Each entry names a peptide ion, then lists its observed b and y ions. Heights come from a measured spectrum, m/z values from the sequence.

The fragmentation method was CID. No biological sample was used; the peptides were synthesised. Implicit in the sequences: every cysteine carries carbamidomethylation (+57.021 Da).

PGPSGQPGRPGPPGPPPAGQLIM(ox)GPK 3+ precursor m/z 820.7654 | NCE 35
339.166	1	b4
448.222	3	y4
465.758	1	y9 2+
494.752	1	b11 2+
524.246	10	b6
543.278	1	b12 2+
561.307	3	y5
562.810	3	y11 2+
591.804	1	b13 2+
611.337	7	y12 2+
620.315	4	b14 2+
639.847	4	y13 2+
668.841	6	b15 2+
674.391	3	y6
678.321	1	b8
688.374	3	y14 2+
717.368	4	b16 2+
736.900	11	y15 2+
765.411	4	y16 2+
801.413	11	b18 2+
802.449	24	y7
834.422	8	b9
859.471	1	y8
891.988	1	y18 2+
893.953	6	b20 2+
920.499	3	y19 2+
930.508	3	y9
931.474	1	b10
950.495	6	b21 2+
969.025	100	y20 2+
988.496	3	b11
1007.037	6	b22 2+
1027.560	7	y10
1033.054	6	y21 2+
1061.565	21	y22 2+
1080.555	1	b23 2+
1085.549	4	b12
1105.081	3	y23 2+
1109.065	6	b24 2+
1124.613	7	y11
1153.607	6	y24 2+
1157.592	1	b25 2+
1182.601	6	b13
1221.666	1	y12
1239.623	3	b14

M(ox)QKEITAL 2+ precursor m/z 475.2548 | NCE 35
203.139	20	y2
276.101	7	b2
304.187	9	y3
374.189	10	b6 2+
401.737	2	y7 2+
404.196	2	b3
409.707	100	b7 2+
417.271	3	y4
533.239	4	b4
546.313	2	y5
646.323	22	b5
674.408	14	y6
747.371	37	b6
802.467	1	y7
818.408	33	b7

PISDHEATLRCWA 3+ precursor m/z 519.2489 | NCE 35
211.144	10	b2
276.134	15	y2
298.176	1	b3
340.156	41	b6 2+
375.674	22	b7 2+
403.703	5	y6 2+
413.203	10	b4
426.198	8	b8 2+
436.165	11	y3
439.221	3	y7 2+
482.740	4	b9 2+
503.742	17	y8 2+
550.262	18	b5
560.791	8	b10 2+
572.272	19	y9 2+
592.266	19	y4
629.785	18	y10 2+
640.806	32	b11 2+
673.301	100	y11 2+
679.305	7	b6
705.350	29	y5
729.843	43	y12 2+
733.846	52	b12 2+
750.342	3	b7
806.398	29	y6
851.389	3	b8
877.435	24	y7
1006.477	5	y8

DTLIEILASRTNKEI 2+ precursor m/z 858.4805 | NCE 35
330.166	6	b3
424.235	1	y7 2+
443.250	7	b4
516.296	2	y9 2+
556.819	2	b10 2+
572.293	25	b5
607.343	2	b11 2+
637.359	12	y11 2+
685.377	24	b6
693.901	12	y12 2+
728.412	2	b13 2+
750.443	11	y13 2+
760.431	23	y6
792.933	2	b14 2+
798.461	10	b7
800.967	17	y14 2+
847.463	33	y7
869.498	6	b8
918.500	100	y8
956.530	4	b9
1031.584	82	y9
1144.668	35	y10
1273.711	40	y11
1386.795	6	y12

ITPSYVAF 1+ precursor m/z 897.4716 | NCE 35
499.255	2	y4
562.287	8	b5
661.356	51	b6
683.340	100	y6
732.393	55	b7
784.388	2	y7

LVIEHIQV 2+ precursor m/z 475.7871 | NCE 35
213.160	37	b2
246.145	5	y2
326.244	4	b3
359.229	3	y3
369.711	10	y6 2+
417.248	66	b7 2+
419.245	2	y7 2+
455.286	4	b4
496.288	5	y4
592.345	3	b5
625.330	11	y5
705.429	12	b6
738.414	100	y6
833.488	22	b7
837.483	3	y7

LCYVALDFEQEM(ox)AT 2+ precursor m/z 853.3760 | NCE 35
274.122	2	b2
437.185	5	b3
467.181	1	y4
536.254	13	b4
595.239	7	y5
607.291	14	b5
720.375	86	b6
724.282	12	y6
835.402	100	b7
871.350	20	y7
982.470	17	b8
986.377	77	y8
1099.461	13	y9
1111.513	16	b9
1170.498	27	y10
1239.571	9	b10
1269.567	5	y11
1368.614	5	b11
1515.649	2	b12

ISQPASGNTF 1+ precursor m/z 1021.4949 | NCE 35
426.235	1	b4
497.272	4	b5
525.230	3	y5
584.304	4	b6
596.267	2	y6
641.325	4	b7
693.320	100	y7
755.368	11	b8
821.379	14	y8
856.416	14	b9
908.411	2	y9

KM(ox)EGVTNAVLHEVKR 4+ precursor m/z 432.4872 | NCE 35
175.119	5	y1
201.645	6	y3 2+
231.604	2	b4 2+
261.161	2	y6 3+
266.166	1	y4 2+
276.138	2	b2
281.139	2	b5 2+
294.184	5	y7 3+
303.214	2	y2
317.863	14	y8 3+
331.663	31	b6 2+
334.696	23	y5 2+
355.877	29	y9 3+
388.684	13	b7 2+
389.560	100	y10 3+
391.238	92	y6 2+
399.541	1	b11 3+
402.282	6	y3
405.180	12	b3
422.582	3	y11 3+
424.203	83	b8 2+
440.772	38	y7 2+
441.589	34	y12 3+
442.555	10	b12 3+
462.202	16	b4
473.737	4	b9 2+
475.578	3	b13 3+
476.290	95	y8 2+
484.604	2	y13 3+
518.277	5	b14 3+
530.279	2	b10 2+
531.325	7	y4
533.312	90	y9 2+
533.615	84	y14 3+
561.270	60	b5
583.836	64	y10 2+
598.808	1	b11 2+
633.370	1	y11 2+
662.318	13	b6
663.330	8	b12 2+
668.384	3	y5
776.361	6	b7
776.911	4	b14 2+
781.468	1	y6
847.398	3	b8

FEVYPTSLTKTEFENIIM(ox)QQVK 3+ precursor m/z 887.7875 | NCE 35
277.118	7	b2
374.240	2	y3
376.187	9	b3
438.255	1	y7 2+
495.276	2	y8 2+
502.298	4	y4
539.250	7	b4
633.332	3	y10 2+
634.332	1	b11 2+
636.303	2	b5
649.334	14	y5
697.853	2	y11 2+
698.853	4	b12 2+
737.350	2	b6
748.377	5	y12 2+
762.418	38	y6
772.388	4	b13 2+
812.424	12	y13 2+
824.383	6	b7
836.909	5	b14 2+
862.948	5	y14 2+
875.502	8	y7
893.930	4	b15 2+
919.490	5	y15 2+
937.467	4	b8
950.472	28	b16 2+
963.006	8	y16 2+
989.545	7	y8
1007.014	5	b17 2+
1013.530	5	y17 2+
1038.514	2	b9
1062.056	100	y18 2+
1080.532	7	b18 2+
1118.587	3	y9
1143.588	39	y19 2+
1144.561	17	b19 2+
1166.609	1	b10
1193.122	36	y20 2+
1208.591	7	b20 2+
1258.125	30	b21 2+
1265.656	3	y10
1267.657	1	b11
1396.699	2	b12

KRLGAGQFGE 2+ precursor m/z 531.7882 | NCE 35
205.082	35	y2
285.203	18	b2
292.187	6	b6 2+
352.150	47	y3
356.217	8	b7 2+
398.287	14	b3
429.751	92	b8 2+
455.309	12	b4
458.262	61	b9 2+
467.741	45	y9 2+
480.209	4	y4
526.346	18	b5
583.367	22	b6
608.267	2	y6
665.289	6	y7
711.426	100	b7
778.373	27	y8
858.494	18	b8
915.516	8	b9
934.474	27	y9